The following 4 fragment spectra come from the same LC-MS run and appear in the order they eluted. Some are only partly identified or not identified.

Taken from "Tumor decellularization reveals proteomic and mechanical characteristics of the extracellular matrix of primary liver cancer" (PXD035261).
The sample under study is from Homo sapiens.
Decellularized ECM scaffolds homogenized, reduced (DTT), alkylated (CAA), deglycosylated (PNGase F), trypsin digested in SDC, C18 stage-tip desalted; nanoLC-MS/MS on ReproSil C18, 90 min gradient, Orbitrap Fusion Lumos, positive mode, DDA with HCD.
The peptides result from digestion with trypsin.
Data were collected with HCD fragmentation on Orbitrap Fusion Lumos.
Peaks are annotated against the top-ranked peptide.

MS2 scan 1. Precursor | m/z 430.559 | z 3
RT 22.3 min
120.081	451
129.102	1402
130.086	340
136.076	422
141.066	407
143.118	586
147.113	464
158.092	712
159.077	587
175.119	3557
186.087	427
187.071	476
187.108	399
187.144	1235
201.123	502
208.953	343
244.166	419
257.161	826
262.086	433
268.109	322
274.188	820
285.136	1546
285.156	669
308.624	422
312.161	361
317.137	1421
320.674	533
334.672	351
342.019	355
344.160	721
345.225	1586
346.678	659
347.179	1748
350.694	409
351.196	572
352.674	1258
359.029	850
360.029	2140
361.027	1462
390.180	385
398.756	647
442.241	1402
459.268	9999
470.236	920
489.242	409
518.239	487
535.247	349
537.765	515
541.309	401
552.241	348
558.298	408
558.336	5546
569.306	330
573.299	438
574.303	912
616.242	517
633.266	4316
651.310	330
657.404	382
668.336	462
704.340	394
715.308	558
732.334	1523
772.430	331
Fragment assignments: 175.119 -> y1, 274.188 -> y2, 345.225 -> y3, 459.268 -> y4, 558.336 -> y5, 657.404 -> y6, 772.430 -> y7, 262.086 -> b2, 390.180 -> b3, 518.239 -> b4, 633.266 -> b5, 317.137 -> b5²⁺, 732.334 -> b6, 158.092 -> y1-NH3, 257.161 -> y2-NH3, 442.241 -> y4-NH3, 541.309 -> y5-NH3, 616.242 -> b5-NH3, 308.624 -> b5-NH3²⁺, 668.336 -> b6-CH4SO, 715.308 -> b6-NH3, 704.340 -> a6, 186.087 -> internal NA, 285.156 -> internal VNA
Matches:
#1 M[Oxidation]NKQDVVNAVR	99%

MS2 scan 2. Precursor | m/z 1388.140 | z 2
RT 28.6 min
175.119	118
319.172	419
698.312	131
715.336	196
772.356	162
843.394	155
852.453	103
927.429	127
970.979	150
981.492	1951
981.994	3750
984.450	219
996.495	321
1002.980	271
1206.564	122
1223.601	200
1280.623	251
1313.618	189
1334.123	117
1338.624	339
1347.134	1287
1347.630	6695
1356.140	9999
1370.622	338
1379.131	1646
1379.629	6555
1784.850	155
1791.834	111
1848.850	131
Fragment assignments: 175.119 -> y1, 319.172 -> y3, 715.336 -> y7, 772.356 -> y8, 843.394 -> y9, 1223.601 -> y13, 1280.623 -> y14, 1791.834 -> y19, 1848.850 -> y20, 1002.980 -> y21²⁺, 927.429 -> b10, 984.450 -> b11, 698.312 -> y7-NH3, 1206.564 -> y13-NH3, 1784.850 -> y20-CH4SO, 970.979 -> y21-CH4SO²⁺, 1356.140 -> precursor-CH4SO²⁺, 1379.131 -> precursor-H2O²⁺, 1379.629 -> precursor-NH3²⁺
Matches:
#1 QGPSGASGERGPP[Oxidation]GPM[Oxidation]GPP[Oxidation]GLAGPP[Oxidation]GESGR	15%
#2 QGPSGASGERGP[Oxidation]P[Oxidation]GPMGPP[Oxidation]GLAGPP[Oxidation]GESGR	5%
#3 QGPSGASGERGPP[Oxidation]GP[Oxidation]MGPP[Oxidation]GLAGPP[Oxidation]GESGR	5%
The peaks do not settle the modification site.

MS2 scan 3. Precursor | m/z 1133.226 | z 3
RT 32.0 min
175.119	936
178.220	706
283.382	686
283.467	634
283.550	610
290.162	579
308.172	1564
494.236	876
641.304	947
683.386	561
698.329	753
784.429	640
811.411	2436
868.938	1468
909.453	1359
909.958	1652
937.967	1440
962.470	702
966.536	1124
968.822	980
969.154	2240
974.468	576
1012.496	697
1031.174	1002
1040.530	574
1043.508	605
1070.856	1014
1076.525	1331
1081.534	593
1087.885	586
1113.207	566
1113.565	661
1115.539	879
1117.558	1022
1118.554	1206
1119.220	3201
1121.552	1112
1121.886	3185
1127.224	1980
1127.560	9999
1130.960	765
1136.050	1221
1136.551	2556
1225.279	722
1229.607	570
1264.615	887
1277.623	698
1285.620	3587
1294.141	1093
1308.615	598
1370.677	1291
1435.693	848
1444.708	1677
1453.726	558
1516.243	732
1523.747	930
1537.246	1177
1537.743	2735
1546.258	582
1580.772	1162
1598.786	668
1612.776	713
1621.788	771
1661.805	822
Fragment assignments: 175.119 -> y1, 784.429 -> y8, 1523.747 -> y17, 1580.772 -> y18, 868.938 -> y19²⁺, 1294.141 -> y28²⁺, 308.172 -> b3, 494.236 -> b5, 641.304 -> b6, 698.329 -> b7, 811.411 -> b8, 1661.805 -> b17, 909.453 -> b18²⁺, 937.967 -> b19²⁺, 1136.050 -> b23²⁺, 1285.620 -> y28-NH3²⁺, 1370.677 -> y30-NH3²⁺, 1537.246 -> y33-NH3²⁺, 290.162 -> b3-H2O, 1076.525 -> b11-H2O, 1127.224 -> precursor-H2O³⁺, 909.958 -> b18²⁺ isotope, 1136.551 -> b23²⁺ isotope, 1537.743 -> y33-NH3²⁺ isotope
Matches:
#1 GLHGEFGLP[Oxidation]GP[Oxidation]AGPRGERGPP[Oxidation]GESGAAGPTGPIGSR	20%
#2 GLHGEFGLP[Oxidation]GPAGP[Oxidation]RGERGPP[Oxidation]GESGAAGPTGPIGSR	15%
The peaks do not settle the modification site.

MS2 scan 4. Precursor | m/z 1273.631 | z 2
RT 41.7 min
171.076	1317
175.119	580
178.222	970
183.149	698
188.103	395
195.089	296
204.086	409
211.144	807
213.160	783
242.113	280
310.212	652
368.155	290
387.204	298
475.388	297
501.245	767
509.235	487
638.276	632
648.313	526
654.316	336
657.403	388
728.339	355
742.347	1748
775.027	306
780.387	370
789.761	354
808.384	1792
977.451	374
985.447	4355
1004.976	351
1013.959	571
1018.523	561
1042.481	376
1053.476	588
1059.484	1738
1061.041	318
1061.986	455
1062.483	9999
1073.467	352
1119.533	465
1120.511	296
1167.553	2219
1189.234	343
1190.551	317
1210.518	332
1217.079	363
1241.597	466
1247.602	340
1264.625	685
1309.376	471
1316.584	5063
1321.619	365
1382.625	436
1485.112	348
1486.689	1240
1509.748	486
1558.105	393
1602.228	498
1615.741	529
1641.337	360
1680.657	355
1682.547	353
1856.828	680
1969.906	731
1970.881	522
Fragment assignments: 175.119 -> y1, 742.347 -> y7, 1059.484 -> y10, 1316.584 -> y13, 1486.689 -> y15, 1615.741 -> y16, 1856.828 -> y19, 985.447 -> y20²⁺, 1013.959 -> y21²⁺, 1062.483 -> y22²⁺, 1167.553 -> y24²⁺, 1217.079 -> y25²⁺, 213.160 -> b2, 310.212 -> b3, 1053.476 -> y22-H2O²⁺, 1264.625 -> precursor-H2O²⁺, 171.076 -> internal GP[Oxidation], 183.149 -> internal PL-CO, 211.144 -> internal PL, 242.113 -> internal P[Oxidation]GA, 509.235 -> internal PGP[Oxidation]P[Oxidation]GA
Matches:
#1 IVPLPGP[Oxidation]P[Oxidation]GAEGLP[Oxidation]GSP[Oxidation]GFP[Oxidation]GPQGDR	55%
#2 IVPLP[Oxidation]GPP[Oxidation]GAEGLP[Oxidation]GSP[Oxidation]GFP[Oxidation]GPQGDR	15%
The peaks do not settle the modification site.